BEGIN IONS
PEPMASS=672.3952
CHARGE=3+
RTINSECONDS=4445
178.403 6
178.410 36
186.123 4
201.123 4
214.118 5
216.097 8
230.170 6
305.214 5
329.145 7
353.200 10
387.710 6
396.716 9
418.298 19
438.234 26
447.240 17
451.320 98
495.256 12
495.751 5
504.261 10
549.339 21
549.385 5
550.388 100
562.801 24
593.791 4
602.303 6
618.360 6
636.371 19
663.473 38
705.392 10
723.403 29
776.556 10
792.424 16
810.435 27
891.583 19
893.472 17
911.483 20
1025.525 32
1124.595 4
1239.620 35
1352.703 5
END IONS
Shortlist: {"(tmtpro)-IMSSSTNVDLLVK(tmtpro)": "high"}
Mods: a TMTpro tag on the N-terminus and a TMTpro tag on K13
Intensity explained: 75%
Source protein: Protein SAAL1 (SAAL1, Q96ER3)
Residues: 190-202
Taxon: Homo sapiens
Observed mass: 2014.164 Da
Specificity: one end was not made by the enzyme
Residues the ladder does not order: none
Assigned peaks: 550.388 y2, 451.320 y1, 663.473 y3, 1239.620 b9, 1025.525 b7, 723.403 b4, 810.435 b5, 549.339 b2, 911.483 b6, 891.583 y5, 636.371 b3, 418.298 b1, 893.472 b6-H2O, 792.424 b5-H2O, 776.556 y4, 705.392 b4-H2O, 216.097 internal TN, 329.145 internal NVD, 618.360 b3-H2O, 214.118 internal NV, 305.214 tag ion, 1352.703 b10, 1124.595 b8, 186.123 internal NV-CO

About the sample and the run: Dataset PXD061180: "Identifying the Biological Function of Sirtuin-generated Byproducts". The sample was obtained from Homo sapiens. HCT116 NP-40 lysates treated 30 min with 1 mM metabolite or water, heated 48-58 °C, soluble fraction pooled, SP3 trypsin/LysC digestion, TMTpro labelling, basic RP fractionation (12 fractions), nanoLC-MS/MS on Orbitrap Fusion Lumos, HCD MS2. Sample details: strain: HCT116; material: cell lysate; extract: soluble fraction after 48-58 °C heat gradient; multiplexed treatments: water control, O-acetyl-ADP-ribose, ADP-ribose, nicotinamide, NAD, AMP (1 mM each). For digestion, trypsin was used. The mass spectrometer used was Orbitrap Fusion Lumos, with HCD as the fragmentation method.